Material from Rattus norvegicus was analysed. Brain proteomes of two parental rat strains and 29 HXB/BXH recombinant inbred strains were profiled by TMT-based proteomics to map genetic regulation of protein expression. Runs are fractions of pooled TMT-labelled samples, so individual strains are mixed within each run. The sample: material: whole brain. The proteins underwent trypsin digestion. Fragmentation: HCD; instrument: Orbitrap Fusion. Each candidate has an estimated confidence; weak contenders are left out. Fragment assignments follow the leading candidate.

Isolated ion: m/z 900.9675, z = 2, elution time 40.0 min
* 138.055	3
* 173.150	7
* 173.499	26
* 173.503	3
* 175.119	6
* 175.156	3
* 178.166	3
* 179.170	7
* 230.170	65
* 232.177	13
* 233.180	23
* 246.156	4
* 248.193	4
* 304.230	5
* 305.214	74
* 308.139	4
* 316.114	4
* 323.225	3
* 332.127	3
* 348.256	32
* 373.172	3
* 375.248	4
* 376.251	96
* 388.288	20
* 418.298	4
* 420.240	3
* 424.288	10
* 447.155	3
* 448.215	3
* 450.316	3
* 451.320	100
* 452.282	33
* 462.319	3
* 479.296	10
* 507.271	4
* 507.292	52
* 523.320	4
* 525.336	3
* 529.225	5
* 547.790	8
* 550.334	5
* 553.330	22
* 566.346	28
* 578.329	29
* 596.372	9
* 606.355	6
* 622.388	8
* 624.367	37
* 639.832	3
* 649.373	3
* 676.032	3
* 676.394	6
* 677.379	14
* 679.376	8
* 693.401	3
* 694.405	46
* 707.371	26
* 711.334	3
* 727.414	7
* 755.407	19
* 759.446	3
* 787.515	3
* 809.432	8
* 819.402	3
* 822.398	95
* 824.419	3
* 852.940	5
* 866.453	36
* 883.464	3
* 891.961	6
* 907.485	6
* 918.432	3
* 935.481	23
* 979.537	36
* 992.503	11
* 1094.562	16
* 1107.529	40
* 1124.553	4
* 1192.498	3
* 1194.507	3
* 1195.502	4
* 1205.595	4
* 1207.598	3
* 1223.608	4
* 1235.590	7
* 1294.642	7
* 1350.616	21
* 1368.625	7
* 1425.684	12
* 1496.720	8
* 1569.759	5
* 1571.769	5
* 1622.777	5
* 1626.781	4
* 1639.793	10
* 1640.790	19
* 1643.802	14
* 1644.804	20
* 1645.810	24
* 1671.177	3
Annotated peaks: y1 +K(+304.21) (451.320), y2 +D (566.346), y3 +Q (694.405), y4 +D (809.432), y5 +G (866.453), y6 +L (979.537), y7 +D (1094.562), y7++ (547.790), y8 +E (1223.608), y9 +A (1294.642), y10 +M (1425.684), b1 +(+304.21)-A (376.251), b2 +M (507.292), b3 +A (578.329), b4 +E (707.371), b5 +D (822.398), b6 +L (935.481), b7 +G (992.503), b8 +D (1107.529), b9 +Q (1235.590), b10 +D (1350.616), y3-H2O (676.394), y3-NH3 (677.379), y8-H2O (1205.595), a1 (348.256), a2 (479.296), a3 (550.334), a4 (679.376), a6 (907.485), a9 (1207.598), parent-H2O++ (891.961), int AED (316.114), int MAE (332.127), int MAED (447.155), whole tag (305.214)
ID: (+304.21)-AMAEDLGDQDK(+304.21)
Conf.: 0.99
Mods: a TMTpro tag on the N-terminus and a TMTpro tag on K11
Calculated monoisotopic mass: 1799.9221 Da
Error: -0.9 ppm
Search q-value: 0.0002
Order not fixed by the main ion series: none